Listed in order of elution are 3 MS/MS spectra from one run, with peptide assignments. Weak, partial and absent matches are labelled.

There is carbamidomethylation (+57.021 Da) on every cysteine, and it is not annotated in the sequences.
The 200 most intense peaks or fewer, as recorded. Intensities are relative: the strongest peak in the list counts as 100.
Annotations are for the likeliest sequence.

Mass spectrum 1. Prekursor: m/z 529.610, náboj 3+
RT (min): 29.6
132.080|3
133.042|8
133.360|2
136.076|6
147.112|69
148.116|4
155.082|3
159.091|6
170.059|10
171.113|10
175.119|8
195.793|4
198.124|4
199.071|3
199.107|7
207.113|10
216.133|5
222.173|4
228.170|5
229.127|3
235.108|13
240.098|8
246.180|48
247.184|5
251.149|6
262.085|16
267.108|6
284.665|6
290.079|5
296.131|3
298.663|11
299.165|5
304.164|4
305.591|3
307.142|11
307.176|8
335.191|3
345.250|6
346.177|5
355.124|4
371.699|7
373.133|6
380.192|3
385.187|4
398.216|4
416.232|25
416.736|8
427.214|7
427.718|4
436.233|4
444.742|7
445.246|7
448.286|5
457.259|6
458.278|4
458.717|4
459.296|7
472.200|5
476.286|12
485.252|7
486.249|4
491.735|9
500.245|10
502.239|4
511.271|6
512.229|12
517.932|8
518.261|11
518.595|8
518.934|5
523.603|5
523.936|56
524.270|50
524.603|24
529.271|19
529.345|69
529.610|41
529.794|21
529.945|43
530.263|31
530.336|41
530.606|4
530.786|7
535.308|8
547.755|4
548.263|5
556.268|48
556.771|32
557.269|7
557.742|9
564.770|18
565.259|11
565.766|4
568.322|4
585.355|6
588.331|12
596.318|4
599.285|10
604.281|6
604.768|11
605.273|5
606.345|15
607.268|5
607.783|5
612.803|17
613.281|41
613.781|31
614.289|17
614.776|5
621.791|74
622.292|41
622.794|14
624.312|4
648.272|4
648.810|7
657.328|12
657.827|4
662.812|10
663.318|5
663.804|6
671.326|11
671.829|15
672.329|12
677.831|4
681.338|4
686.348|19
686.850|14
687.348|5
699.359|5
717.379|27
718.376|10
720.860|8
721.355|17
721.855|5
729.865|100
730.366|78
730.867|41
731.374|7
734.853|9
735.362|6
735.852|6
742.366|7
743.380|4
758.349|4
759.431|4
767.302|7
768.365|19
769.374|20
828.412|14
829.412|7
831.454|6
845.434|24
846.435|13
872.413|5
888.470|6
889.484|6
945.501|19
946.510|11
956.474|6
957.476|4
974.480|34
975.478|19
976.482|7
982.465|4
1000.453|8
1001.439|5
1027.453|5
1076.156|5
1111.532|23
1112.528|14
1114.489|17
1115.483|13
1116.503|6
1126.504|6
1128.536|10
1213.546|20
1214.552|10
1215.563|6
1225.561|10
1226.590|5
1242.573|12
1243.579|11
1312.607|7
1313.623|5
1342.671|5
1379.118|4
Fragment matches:
147.112  y1 +K
246.180  y2 +V
345.250  y3 +V
459.296  y4 +N
588.331  y5 +E
717.379  y6 +E
845.434  y7 +Q
974.480  y8 +E
1111.532  y9 +H
556.268  y9^2+
612.803  y10^2+ +L
686.348  y11^2+ +F
729.865  y12^2+ +S
216.133  b2 +KS
476.286  b4 +FL
307.176  b5^2+ +H
371.699  b6^2+ +E
500.245  b8^2+ +QE
1128.536  b9 +E
564.770  b9^2+
1242.573  b10 +N
621.791  b10^2+
671.326  b11^2+ +V
720.860  b12^2+ +V
228.170  y2-H2O
699.359  y6-H2O
828.412  y7-NH3
956.474  y8-H2O
547.755  y9-NH3^2+
677.831  y11-NH3^2+
721.355  y12-NH3^2+
198.124  b2-H2O
199.107  b2-NH3
346.177  b3-NH3
458.278  b4-H2O
596.318  b5-NH3
298.663  b5-NH3^2+
427.214  b7-NH3^2+
982.465  b8-NH3
491.735  b8-NH3^2+
1225.561  b10-NH3
613.281  b10-NH3^2+
662.812  b11-NH3^2+
523.603  p-H2O^3+
523.936  p-NH3^3+
529.610  p^3+
207.113  internal-SF-CO
235.108  internal-SF
251.149  internal-LH
267.108  internal-HE
355.124  internal-EEN-H2O
373.133  internal-EEN
380.192  internal-LHE
398.216  internal-FLH
472.200  internal-EENV
485.252  internal-SFLH
148.116  y1 13C
247.184  y2 13C
299.165  b5-NH3^2+ 13C
427.718  b7-NH3^2+ 13C
524.270  p-NH3^3+ 13C
524.603  p-NH3^3+ 13C2
529.945  p^3+ 13C
556.771  y9^2+ 13C
557.269  y9^2+ 13C2
613.781  b10-NH3^2+ 13C
614.289  b10-NH3^2+ 13C2
622.292  b10^2+ 13C
622.794  b10^2+ 13C2
663.318  b11-NH3^2+ 13C
671.829  b11^2+ 13C
672.329  b11^2+ 13C2
686.850  y11^2+ 13C
687.348  y11^2+ 13C2
718.376  y6 13C
721.855  y12-NH3^2+ 13C
730.366  y12^2+ 13C
730.867  y12^2+ 13C2
731.374  y12^2+ 13C3
829.412  y7-NH3 13C
846.435  y7 13C
957.476  y8-H2O 13C
975.478  y8 13C
976.482  y8 13C2
1112.528  y9 13C
1243.579  b10 13C
Call: KSFLHEQEENVVK [very strong, 99%]
Modified residues: none
Explained intensity: 63%
From protein: Ras GTPase-activating-like protein IQGAP2 (IQGAP2, Q13576)
Protein positions: 684-696
Organism: Homo sapiens
Neutral mass: 1585.808 Da

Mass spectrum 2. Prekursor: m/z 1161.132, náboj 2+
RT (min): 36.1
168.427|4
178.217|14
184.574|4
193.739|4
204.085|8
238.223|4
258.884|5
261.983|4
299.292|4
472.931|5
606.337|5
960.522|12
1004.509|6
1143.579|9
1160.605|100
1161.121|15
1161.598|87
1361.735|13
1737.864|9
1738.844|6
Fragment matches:
606.337  y5
960.522  y8 +PEK
1737.864  y15
1361.735  b12
Call: TLLQKPHVDITDPEKPHQPK [weak, 60%]
Neutral mass: 2320.249 Da

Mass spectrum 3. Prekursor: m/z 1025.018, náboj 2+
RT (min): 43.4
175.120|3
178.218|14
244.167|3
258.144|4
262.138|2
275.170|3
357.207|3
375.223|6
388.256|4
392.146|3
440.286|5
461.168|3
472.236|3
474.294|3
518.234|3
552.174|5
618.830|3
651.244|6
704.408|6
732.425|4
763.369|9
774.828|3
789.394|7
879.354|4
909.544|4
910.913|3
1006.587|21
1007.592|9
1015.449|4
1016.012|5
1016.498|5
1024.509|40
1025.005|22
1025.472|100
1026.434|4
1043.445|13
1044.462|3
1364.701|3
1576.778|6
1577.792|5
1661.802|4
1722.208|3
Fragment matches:
275.170  y2 +QK
388.256  y3 +L
909.544  y8
1006.587  y9 +P
518.234  b4
1043.445  b9
1661.802  b15
258.144  y2-NH3
1015.449  a9
1016.012  p-H2O^2+
1016.498  p-NH3^2+
1007.592  y9 13C
Call: EMKEDATTHPPPDLVLQK [strong, 90%]
Modified residues: none
Explained intensity: 22%
From protein: Protein unc-13 homolog B (UNC13B, O14795)
Protein positions: 333-350
Organism: Homo sapiens
Neutral mass: 2048.021 Da

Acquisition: Biological source: Homo sapiens. Sample details: material: retinal pigment epithelium, organelle-enriched fraction; clinical group: early AMD (Minnesota Grading System stage 2). The proteins had been digested by trypsin. Run on Orbitrap Fusion Lumos.